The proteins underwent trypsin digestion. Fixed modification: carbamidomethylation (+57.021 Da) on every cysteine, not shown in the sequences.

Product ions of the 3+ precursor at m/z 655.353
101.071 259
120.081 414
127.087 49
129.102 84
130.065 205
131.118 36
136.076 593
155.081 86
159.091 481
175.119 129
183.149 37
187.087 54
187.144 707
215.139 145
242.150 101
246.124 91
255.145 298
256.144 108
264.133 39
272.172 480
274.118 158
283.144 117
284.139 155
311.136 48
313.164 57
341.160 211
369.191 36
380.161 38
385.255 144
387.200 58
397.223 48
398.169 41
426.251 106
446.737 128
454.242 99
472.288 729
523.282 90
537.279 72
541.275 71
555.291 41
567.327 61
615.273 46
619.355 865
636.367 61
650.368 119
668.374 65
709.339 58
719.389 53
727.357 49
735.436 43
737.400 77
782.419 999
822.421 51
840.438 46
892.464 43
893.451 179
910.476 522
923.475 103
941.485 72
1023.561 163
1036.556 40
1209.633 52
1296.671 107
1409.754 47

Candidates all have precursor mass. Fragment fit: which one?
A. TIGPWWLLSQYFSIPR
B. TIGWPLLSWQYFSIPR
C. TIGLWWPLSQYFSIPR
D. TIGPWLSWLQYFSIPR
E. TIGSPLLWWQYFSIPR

(D)
Ion types: b and y; matched: 10 for A, 12 for B, 8 for C, 15 for D and 8 for E.

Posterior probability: 0.99
Ion assignments: immonium Q 101.071; immonium F 120.081; internal GP-CO 127.087; immonium Y 136.076; internal GP 155.081; immonium W 159.091; y1 175.119; a2 187.144; b2 215.139; internal LQ 242.150; internal SW-CO 246.124; y2-NH3 255.145; internal PW-CO 256.144; y2 272.172; internal SW 274.118; internal YF-CO 283.144; internal PW 284.139; internal YF 311.136; internal GPW 341.160; internal WLS-H2O 369.191; internal YFS-H2O 380.161; y3 385.255; internal WLS 387.200; internal PWL 397.223; internal YFS 398.169; y7-H2O^2 446.737; internal IGPW 454.242; y4 472.288; b5-H2O 537.279; b5 555.291; y5 619.355; b6-H2O 650.368; b6 668.374; b7-H2O 737.400; y6 782.419; y7-H2O 892.464; y7-NH3 893.451; y7 910.476; b8-H2O 923.475; b8 941.485; y8 1023.561; b9-H2O 1036.556; y9 1209.633; y10 1296.671; y11 1409.754